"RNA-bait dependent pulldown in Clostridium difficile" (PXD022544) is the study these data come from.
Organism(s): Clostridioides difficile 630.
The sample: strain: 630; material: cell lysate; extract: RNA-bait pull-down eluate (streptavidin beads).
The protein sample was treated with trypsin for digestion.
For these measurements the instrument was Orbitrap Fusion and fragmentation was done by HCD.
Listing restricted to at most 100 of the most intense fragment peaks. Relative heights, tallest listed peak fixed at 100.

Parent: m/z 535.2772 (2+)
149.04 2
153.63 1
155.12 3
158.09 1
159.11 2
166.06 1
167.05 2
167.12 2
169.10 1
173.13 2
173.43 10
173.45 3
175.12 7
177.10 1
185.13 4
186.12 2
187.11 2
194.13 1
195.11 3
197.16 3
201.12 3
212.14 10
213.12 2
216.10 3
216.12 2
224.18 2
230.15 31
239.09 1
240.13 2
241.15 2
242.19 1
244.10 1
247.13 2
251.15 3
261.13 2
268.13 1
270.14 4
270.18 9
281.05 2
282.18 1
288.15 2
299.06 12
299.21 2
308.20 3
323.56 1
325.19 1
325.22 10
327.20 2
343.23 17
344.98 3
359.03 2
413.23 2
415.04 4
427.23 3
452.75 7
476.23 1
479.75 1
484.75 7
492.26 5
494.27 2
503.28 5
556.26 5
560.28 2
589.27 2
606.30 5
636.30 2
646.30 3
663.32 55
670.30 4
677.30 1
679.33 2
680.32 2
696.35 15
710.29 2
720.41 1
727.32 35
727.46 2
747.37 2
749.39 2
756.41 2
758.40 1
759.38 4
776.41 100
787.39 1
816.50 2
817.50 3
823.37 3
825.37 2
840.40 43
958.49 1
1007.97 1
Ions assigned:
- y_1+ +R, 175.12
- y_4+ +SFM[Oxidation], 556.26
- y_5+ +N, 670.30
- y_6+ +G, 727.32
- y_7+ +L, 840.40
- y_8++ +K, 484.75
- b_2+ +TK, 230.15
- b_3+ +L, 343.23
- y_1-NH3+, 158.09
- y_4-CH4SO+, 492.26
- y_5-CH4SO+, 606.30
- y_6-CH4SO+, 663.32
- y_6-NH3+, 710.29
- y_7-CH4SO+, 776.41
- y_7-NH3+, 823.37
- y_8-CH4SO++, 452.75
- b_2-H2O+, 212.14
- b_2-NH3+, 213.12
- b_3-H2O+, 325.22
- parent-CH4SO++, 503.28
- internal-KLG, 299.21
Best candidate: TKLGNSFM[Oxidation]R
Confidence: 99%
Monoisotopic mass: 1068.5386 Da; Precursor mass error: +1.2 ppm; Intensity explained: 66%; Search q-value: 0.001; Order taken from the database: S6-M8